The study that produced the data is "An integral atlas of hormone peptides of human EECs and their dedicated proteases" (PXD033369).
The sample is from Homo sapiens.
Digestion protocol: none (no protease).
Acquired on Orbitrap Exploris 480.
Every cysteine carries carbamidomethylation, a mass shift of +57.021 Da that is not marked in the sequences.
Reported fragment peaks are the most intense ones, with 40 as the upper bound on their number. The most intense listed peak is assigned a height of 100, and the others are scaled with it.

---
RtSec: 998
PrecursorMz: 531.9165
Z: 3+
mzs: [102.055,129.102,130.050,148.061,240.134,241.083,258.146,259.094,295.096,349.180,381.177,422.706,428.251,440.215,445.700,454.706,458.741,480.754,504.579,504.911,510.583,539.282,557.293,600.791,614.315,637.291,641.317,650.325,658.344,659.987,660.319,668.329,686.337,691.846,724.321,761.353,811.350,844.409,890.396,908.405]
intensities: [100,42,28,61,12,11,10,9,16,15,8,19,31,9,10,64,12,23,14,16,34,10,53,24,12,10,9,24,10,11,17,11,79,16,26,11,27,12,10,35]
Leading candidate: KEAVEEPSSKDVM[+15.9949]E
Posterior probability: 0.99
Mass error: +2.3 ppm | Share of listed intensity explained: 81% | Cleavages seen: 10 of 13 | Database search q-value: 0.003 | From protein: Chromogranin-A (CHGA, P10645) | Protein positions: 118-131 | Species: Homo sapiens | Order taken from the database: K1-E2, A3-V4, K10-D11
Fragment ions: 148.06 [y1] | 295.10 [y2] | 637.29 [y5] | 724.32 [y6] | 811.35 [y7] | 908.41 [y8] | 454.71 [y8++] | 258.15 [b2] | 428.25 [b4] | 557.29 [b5] | 686.34 [b6] | 600.79 [b11++] | 650.33 [b12++] | 130.05 [y1-H2O] | 660.32 [y6-CH4SO] | 844.41 [y8-CH4SO] | 890.40 [y8-H2O] | 422.71 [y8-CH4SO++] | 445.70 [y8-H2O++] | 240.13 [b2-H2O] | 539.28 [b5-H2O] | 668.33 [b6-H2O] | 641.32 [b12-H2O++] | 658.34 [a6] | 510.58 [precursor-CH4SO+++] | 241.08 [int(EE-H2O)] | 259.09 [int(EE)] | 614.32 [int(PSSKDV)] | 102.06 [immonium E]